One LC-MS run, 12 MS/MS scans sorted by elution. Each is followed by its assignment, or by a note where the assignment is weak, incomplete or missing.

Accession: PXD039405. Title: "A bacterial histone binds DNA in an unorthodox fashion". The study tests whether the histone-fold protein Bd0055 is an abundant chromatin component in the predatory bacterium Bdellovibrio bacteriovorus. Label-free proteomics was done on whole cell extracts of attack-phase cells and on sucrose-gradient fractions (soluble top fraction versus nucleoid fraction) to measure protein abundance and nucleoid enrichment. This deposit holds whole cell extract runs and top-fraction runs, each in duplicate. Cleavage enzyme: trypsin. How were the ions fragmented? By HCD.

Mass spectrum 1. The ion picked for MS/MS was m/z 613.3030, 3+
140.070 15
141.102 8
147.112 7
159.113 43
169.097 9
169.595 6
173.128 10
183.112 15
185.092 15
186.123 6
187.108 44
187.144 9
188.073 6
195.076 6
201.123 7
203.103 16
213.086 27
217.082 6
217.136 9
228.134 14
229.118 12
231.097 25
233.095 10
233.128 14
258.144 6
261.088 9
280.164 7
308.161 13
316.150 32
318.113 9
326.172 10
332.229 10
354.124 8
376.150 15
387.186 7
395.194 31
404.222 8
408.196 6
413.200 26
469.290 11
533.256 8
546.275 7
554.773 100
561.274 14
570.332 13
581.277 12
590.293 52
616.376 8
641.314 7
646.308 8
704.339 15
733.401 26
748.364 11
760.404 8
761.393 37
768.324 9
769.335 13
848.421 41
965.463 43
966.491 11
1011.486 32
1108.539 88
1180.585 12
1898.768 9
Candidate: ETISVEAPYDYTHK[+57.0215]K
Confidence: 55%
Could also be: ETISVEAPYDYTHKK[+57.0215] 15%
Matched peaks for the leading candidate: 554.773 is y8 2+, 1108.539 is y8, 590.293 is y9 2+, 187.108 is internal SV, 159.113 is internal SV-CO, 848.421 is y6, 316.150 is internal SVE, 1011.486 is y7, 213.086 is b2-H2O, 733.401 is y5, 413.200 is b4-H2O, 231.097 is b2, 203.103 is a2, 704.339 is y11 2+, 376.150 is internal PYD, 183.112 is internal IS-H2O, 570.332 is y4, 229.118 is internal VE, 581.277 is y9-H2O 2+, 469.290 is y3, 332.229 is y2, 326.172 is b3-H2O, 173.128 is internal IS-CO, 169.097 is internal AP, 141.102 is internal AP-CO, 646.308 is y10-NH3 2+, 387.186 is internal SVEA, 147.112 is y1, 641.314 is b6-H2O, 201.123 is internal IS

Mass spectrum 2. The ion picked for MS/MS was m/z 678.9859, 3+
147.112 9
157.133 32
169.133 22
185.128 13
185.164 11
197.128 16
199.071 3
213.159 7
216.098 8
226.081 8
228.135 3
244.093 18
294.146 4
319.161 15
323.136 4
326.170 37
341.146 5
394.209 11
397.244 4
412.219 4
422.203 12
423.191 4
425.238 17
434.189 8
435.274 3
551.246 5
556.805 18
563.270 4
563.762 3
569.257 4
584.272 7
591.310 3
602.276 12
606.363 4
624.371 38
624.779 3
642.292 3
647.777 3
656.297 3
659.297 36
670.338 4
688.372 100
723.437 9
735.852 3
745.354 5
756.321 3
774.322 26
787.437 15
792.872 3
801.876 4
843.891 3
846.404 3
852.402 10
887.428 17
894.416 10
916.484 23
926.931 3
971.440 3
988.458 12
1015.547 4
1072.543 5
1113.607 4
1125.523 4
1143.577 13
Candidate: ALM[+15.9949]TNLSYHTLN[+0.9840]GPADGDK
Confidence: 99%
Could also be: none close
Chemical formula: C86H135N23O32S | Cleavages seen: 12 of 18 | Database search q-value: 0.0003 | Taxon: Bdellovibrio bacteriovorus
Matched peaks: 659.297 is y7, 157.133 is a2, 774.322 is y8, 244.093 is internal ADG, 887.428 is y9, 319.161 is y3, 185.128 is b2, 988.458 is y10, 602.276 is y6, 852.402 is y16 2+, 147.112 is y1, 434.189 is y4, 584.272 is y6-H2O, 341.146 is internal N[+0.9840]GPA, 1125.523 is y11, 801.876 is y15 2+, 563.270 is y11 2+, 843.891 is y16-NH3 2+, 735.852 is y14-H2O 2+, 756.321 is y8-H2O, 792.872 is b15-NH3 2+, 971.440 is y10-NH3

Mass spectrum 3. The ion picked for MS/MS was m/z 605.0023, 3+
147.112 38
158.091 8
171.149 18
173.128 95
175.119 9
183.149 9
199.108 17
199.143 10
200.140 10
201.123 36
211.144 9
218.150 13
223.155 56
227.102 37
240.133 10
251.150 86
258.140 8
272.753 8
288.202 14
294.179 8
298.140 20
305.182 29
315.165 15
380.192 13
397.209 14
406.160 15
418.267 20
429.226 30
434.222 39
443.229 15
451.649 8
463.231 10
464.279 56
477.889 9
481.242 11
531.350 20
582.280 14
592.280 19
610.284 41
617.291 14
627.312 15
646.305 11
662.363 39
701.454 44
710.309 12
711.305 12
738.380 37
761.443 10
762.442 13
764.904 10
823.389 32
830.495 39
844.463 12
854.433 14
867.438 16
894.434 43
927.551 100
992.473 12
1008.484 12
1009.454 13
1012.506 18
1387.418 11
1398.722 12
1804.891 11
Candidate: HLETEKFPEAVLLSAK via the M+1 peak
Confidence: 99%
Could also be: none close
Chemical formula: C83H134N20O25 | Cleavages seen: 13 of 15 | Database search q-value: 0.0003 | Taxon: Bdellovibrio bacteriovorus
Matched peaks: 927.551 is y9, 251.150 is b2, 464.279 is y9 2+, 223.155 is a2, 701.454 is y7, 610.284 is b5, 434.222 is b7-H2O 2+, 830.495 is y8, 147.112 is y1, 738.380 is b6, 227.102 is internal PE, 201.123 is y2-NH3, 305.182 is y3, 298.140 is internal PEA, 531.350 is y5, 418.267 is y4, 592.280 is b5-H2O, 199.108 is internal PE-CO, 867.438 is b7-H2O, 443.229 is b7 2+, 397.209 is internal PEAV, 380.192 is b3, 218.150 is y2, 481.242 is b4, 200.140 is y2-H2O, 463.231 is b4-H2O

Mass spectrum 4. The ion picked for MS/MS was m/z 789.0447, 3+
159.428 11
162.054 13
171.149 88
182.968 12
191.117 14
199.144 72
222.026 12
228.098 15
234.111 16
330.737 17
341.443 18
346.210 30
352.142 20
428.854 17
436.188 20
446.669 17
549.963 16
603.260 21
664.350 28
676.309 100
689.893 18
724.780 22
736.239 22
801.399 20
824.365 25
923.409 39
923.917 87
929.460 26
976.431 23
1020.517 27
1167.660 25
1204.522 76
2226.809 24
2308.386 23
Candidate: VVFATPTGSEAVC[+57.0215]DQHMLTGSR via the M+2 peak
Confidence: 90%
Could also be: none close
Chemical formula: C99H159N29O34S2 | Cleavages seen: 8 of 21 | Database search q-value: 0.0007 | Taxon: Bdellovibrio bacteriovorus
Matched peaks: 171.149 is a2, 923.917 is y17 2+ M+1, 1204.522 is y10, 199.144 is b2, 923.409 is y17 2+, 346.210 is b3, 664.350 is y6, 929.460 is y8, 824.365 is y15 2+, 801.399 is y7

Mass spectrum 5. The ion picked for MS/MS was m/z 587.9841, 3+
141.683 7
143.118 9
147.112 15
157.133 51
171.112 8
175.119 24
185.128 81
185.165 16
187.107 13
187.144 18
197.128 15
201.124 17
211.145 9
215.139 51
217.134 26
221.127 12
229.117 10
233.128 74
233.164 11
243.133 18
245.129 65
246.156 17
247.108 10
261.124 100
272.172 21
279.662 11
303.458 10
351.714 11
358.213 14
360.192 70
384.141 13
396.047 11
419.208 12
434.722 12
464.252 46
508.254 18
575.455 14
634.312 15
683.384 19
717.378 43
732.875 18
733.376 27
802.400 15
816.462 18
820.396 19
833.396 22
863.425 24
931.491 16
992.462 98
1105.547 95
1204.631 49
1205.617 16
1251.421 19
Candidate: ALIPYVIEQTSK[+58.0055]GER
Confidence: 70%
Could also be: none close
Matched peaks: 992.462 is y8, 1105.547 is y9, 185.128 is b2, 360.192 is internal PYV, 157.133 is a2, 1204.631 is y10, 733.376 is y12 2+ M+1, 863.425 is y7, 175.119 is y1, 732.875 is y12 2+, 634.312 is y5

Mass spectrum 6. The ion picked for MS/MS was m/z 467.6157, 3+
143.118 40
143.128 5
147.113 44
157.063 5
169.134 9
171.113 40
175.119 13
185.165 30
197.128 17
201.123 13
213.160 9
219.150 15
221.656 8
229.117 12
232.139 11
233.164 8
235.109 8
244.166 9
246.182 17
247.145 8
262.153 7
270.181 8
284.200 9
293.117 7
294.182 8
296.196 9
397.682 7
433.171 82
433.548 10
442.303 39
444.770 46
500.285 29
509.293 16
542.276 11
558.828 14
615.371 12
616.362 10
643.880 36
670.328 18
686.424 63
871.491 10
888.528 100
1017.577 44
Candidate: LGLVEPVRELFK via the M+1 peak
Confidence: 99%
Could also be: none close
Chemical formula: C66H110N16O17 | Cleavages seen: 7 of 11 | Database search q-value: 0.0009 | Taxon: Bdellovibrio bacteriovorus
Matched peaks: 888.528 is y7, 444.770 is y7 2+, 1017.577 is y8, 147.113 is y1, 143.118 is a2, 171.113 is b2, 643.880 is y11 2+, 185.165 is internal LV-CO, 500.285 is y8-H2O 2+, 197.128 is internal PV, 509.293 is y8 2+, 558.828 is y9 2+, 201.123 is internal VE-CO, 615.371 is y10 2+, 229.117 is internal VE, 213.160 is internal LV, 169.134 is internal PV-CO, 284.200 is b3, 294.182 is y2, 270.181 is internal GLV

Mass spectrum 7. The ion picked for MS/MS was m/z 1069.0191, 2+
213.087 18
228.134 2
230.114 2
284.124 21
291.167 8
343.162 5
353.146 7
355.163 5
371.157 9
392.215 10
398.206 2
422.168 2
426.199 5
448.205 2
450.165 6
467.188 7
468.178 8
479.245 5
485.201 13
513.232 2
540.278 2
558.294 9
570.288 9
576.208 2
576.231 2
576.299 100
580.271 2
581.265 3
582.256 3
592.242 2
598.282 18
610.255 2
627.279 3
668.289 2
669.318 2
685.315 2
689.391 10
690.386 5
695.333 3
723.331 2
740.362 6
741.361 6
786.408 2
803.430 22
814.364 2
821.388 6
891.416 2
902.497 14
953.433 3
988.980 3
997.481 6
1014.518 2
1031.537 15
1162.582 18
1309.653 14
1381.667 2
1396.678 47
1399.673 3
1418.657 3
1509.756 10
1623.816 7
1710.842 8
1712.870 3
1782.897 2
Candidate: AAPDASNISFMEVNLPSTGSK via the M+1 peak
Confidence: 99%
Could also be: none close
Chemical formula: C91H146N24O33S | Cleavages seen: 16 of 20 | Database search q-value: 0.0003 | Taxon: Bdellovibrio bacteriovorus
Matched peaks: 576.299 is y6, 1396.678 is y13, 803.430 is y8, 284.124 is internal APD, 598.282 is internal PDASNI, 213.087 is internal PD, 1162.582 is y11, 1031.537 is y10, 1309.653 is y12, 902.497 is y9, 485.201 is internal PDASN, 689.391 is y7, 392.215 is y4, 1509.756 is y14, 371.157 is internal PDAS, 558.294 is y6-H2O, 291.167 is y3, 1710.842 is y16, 1623.816 is y15, 741.361 is b8 M+1, 997.481 is y19 2+, 740.362 is b8, 355.163 is b4, 479.245 is y5, 343.162 is internal EVN, 426.199 is b5, 627.279 is b7, 988.980 is y19-NH3 2+, 513.232 is b6, 786.408 is y8-NH3, 228.134 is internal NI, 610.255 is b7-NH3, 398.206 is a5, 723.331 is b8-NH3, 1014.518 is y10-NH3

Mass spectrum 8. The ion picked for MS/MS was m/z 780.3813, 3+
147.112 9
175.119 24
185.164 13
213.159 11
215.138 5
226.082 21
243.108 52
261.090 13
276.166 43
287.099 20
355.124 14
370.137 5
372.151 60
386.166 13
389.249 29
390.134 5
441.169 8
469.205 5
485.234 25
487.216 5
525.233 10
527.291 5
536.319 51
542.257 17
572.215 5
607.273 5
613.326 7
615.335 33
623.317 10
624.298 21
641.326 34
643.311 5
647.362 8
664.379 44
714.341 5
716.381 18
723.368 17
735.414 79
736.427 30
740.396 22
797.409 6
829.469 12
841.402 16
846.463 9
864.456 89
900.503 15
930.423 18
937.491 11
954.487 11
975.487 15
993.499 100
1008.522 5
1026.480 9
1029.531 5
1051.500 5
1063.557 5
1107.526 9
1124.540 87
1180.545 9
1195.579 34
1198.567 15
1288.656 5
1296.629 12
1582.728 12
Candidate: NQEIGVVGGGDTAM[+15.9949]EEAQFLTR via the M+1 peak
Confidence: 90%
Could also be: none close
Chemical formula: C97H156N28O37S | Cleavages seen: 17 of 21 | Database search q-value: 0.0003 | Taxon: Bdellovibrio bacteriovorus
Matched peaks: 993.499 is y8, 864.456 is y7, 735.414 is y6, 372.151 is b3, 243.108 is b2, 536.319 is y4, 664.379 is y5, 276.166 is y2, 641.326 is b6, 389.249 is y3, 485.234 is b4, 175.119 is y1, 740.396 is b7, 624.298 is b6-NH3, 226.082 is b2-NH3, 287.099 is internal GGGD, 723.368 is b7-NH3, 542.257 is b5, 975.487 is y8-H2O, 1198.567 is b13, 355.124 is b3-NH3, 525.233 is b5-NH3, 623.317 is b6-H2O, 1026.480 is b11, 613.326 is a6, 797.409 is b8, 215.138 is internal LT

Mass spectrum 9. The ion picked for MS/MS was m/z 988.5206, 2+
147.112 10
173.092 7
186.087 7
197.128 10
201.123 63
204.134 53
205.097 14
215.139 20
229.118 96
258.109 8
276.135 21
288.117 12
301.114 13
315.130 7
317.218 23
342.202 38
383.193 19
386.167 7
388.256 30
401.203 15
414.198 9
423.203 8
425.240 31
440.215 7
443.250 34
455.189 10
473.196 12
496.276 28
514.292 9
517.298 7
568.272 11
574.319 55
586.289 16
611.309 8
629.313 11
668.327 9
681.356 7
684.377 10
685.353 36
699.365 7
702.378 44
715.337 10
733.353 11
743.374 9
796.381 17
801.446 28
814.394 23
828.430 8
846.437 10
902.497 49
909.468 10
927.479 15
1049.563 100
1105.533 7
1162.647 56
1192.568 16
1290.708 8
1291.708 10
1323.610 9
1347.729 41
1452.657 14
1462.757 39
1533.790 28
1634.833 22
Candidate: DLLTAN[+0.9840]GQIFTVQGEAIGK
Confidence: 99%
Could also be: none close
Chemical formula: C87H142N22O30 | Cleavages seen: 17 of 18 | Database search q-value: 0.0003 | Taxon: Bdellovibrio bacteriovorus
Matched peaks: 1049.563 is y10, 229.118 is b2, 201.123 is a2, 1162.647 is y11, 574.319 is y6, 204.134 is y2, 902.497 is y9, 702.378 is y7, 1347.729 is y13, 1462.757 is y14, 342.202 is b3, 685.353 is y7-NH3, 443.250 is b4, 425.240 is b4-H2O, 388.256 is y4, 801.446 is y8, 1533.790 is y15, 496.276 is b5-H2O, 814.394 is b8, 317.218 is y3, 1634.833 is y16, 215.139 is internal LT, 796.381 is b8-H2O, 927.479 is b9, 401.203 is internal LTAN[+0.9840], 301.114 is internal N[+0.9840]GQ, 288.117 is internal TAN[+0.9840], 629.313 is b6, 1291.708 is y12 M+1, 909.468 is b9-H2O, 197.128 is internal LT-H2O, 147.112 is y1, 414.198 is internal N[+0.9840]GQI, 514.292 is b5, 668.327 is b7-H2O, 611.309 is b6-H2O, 1290.708 is y12, 258.109 is internal GEA, 517.298 is y5, 386.167 is internal QGEA, 315.130 is internal QGE, 186.087 is internal GQ, 173.092 is internal TA

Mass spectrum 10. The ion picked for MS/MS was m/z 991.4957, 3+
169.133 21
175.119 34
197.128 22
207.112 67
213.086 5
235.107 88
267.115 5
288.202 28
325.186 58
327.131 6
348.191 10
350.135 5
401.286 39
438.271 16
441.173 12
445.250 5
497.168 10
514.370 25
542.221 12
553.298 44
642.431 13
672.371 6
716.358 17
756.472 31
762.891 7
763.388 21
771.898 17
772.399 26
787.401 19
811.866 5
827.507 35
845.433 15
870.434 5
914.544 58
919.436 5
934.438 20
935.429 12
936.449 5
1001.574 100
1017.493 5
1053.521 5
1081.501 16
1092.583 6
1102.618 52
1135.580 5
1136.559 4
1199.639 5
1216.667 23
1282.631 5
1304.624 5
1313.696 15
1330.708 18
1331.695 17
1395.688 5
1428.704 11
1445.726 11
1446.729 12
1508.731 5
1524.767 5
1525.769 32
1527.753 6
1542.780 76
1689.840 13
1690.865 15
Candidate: SFIPVQLDYAM[+15.9949]FPDNNTSSANQIIIR via the M+2 peak
Confidence: 65%
Could also be: SFIPVQLDYAM[+15.9949]FPDNNTSSANQIILR via the M+2 peak 30%
Matched peaks for the leading candidate: 1001.574 is y9, 235.107 is b2, 1542.780 is y14, 207.112 is a2, 325.186 is internal PVQ, 914.544 is y8, 1102.618 is y10, 553.298 is internal PVQLD, 401.286 is y3, 827.507 is y7, 175.119 is y1, 1525.769 is y14-H2O M+1, 756.472 is y6, 288.202 is y2, 772.399 is y14 2+ M+1, 514.370 is y4, 1216.667 is y11, 197.128 is internal PV, 169.133 is internal PV-CO, 763.388 is y14-NH3 2+, 1330.708 is y12, 771.898 is y14 2+, 716.358 is internal PVQLDY, 438.271 is internal IPVQ, 845.433 is y15 2+, 1313.696 is y12-NH3, 1689.840 is y15, 642.431 is y5, 441.173 is internal PDNN, 1446.729 is y13 M+1, 542.221 is internal PDNNT, 1428.704 is b12, 1445.726 is y13, 348.191 is b3, 497.168 is internal DYAM[+15.9949], 762.891 is y14-H2O 2+, 672.371 is b6, 327.131 is internal PDN, 1524.767 is y14-H2O, 350.135 is internal DYA, 1508.731 is b13-NH3, 213.086 is internal PD, 1199.639 is y11-NH3, 445.250 is b4

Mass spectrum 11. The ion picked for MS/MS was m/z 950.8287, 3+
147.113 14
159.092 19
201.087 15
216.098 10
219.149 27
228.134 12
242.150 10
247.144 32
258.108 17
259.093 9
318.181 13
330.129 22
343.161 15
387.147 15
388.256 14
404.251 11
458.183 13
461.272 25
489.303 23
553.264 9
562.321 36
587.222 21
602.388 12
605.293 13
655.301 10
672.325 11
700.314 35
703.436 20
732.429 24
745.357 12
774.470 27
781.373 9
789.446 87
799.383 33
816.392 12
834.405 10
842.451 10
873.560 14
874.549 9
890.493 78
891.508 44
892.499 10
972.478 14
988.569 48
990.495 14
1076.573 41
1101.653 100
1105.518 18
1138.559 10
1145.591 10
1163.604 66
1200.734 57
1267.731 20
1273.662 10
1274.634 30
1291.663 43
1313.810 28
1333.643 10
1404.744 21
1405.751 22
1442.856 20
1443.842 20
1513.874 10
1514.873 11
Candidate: VFATDAGTAGVDLNLLQSWTGGLTGSGIK via the M+1 peak
Confidence: 95%
Could also be: none close
Chemical formula: C126H201N33O42 | Cleavages seen: 17 of 28 | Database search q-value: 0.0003 | Taxon: Bdellovibrio bacteriovorus
Matched peaks: 789.446 is y9, 890.493 is y10, 1163.604 is y12, 1291.663 is y13, 1076.573 is y11, 562.321 is y6, 247.144 is b2, 1274.634 is y13-NH3, 219.149 is a2, 461.272 is y5, 732.429 is y8, 1405.751 is y14 M+1, 1404.744 is y14, 159.092 is imm. W, 1105.518 is b12, 343.161 is internal DLN, 990.495 is b11, 147.113 is y1, 972.478 is b11-H2O, 605.293 is b6, 318.181 is b3, 228.134 is internal LN, 816.392 is b9-H2O, 745.357 is b8-H2O, 404.251 is y4, 1145.591 is y12-H2O, 1273.662 is y13-H2O, 216.098 is internal QS, 834.405 is b9, 242.150 is internal LQ

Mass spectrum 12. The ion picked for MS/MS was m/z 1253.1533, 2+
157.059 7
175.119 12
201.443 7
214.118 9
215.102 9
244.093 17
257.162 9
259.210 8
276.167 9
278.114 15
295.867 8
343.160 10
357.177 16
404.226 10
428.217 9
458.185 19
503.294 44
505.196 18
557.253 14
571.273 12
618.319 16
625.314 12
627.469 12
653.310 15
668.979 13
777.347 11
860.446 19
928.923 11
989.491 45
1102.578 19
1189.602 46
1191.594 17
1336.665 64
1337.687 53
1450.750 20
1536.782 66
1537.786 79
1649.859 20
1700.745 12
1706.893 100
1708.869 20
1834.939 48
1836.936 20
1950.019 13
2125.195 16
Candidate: VDVNELQGLSLFSIEELDVQTR via the M+1 peak
Confidence: 99%
Could also be: none close
Chemical formula: C109H178N28O39 | Cleavages seen: 17 of 21 | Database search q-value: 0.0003 | Taxon: Bdellovibrio bacteriovorus
Matched peaks: 1706.893 is y15, 1537.786 is y13 M+1, 1536.782 is y13, 1336.665 is y11, 1834.939 is y16, 1189.602 is y10, 989.491 is y8, 503.294 is y4, 1649.859 is y14, 860.446 is y7, 1102.578 is y9, 458.185 is internal DVNE, 244.093 is internal NE, 357.177 is internal NEL, 618.319 is y5, 653.310 is b6-NH3, 557.253 is b5, 175.119 is y1, 343.160 is internal VNE, 404.226 is y3, 276.167 is y2, 428.217 is b4, 214.118 is internal VN, 215.102 is b2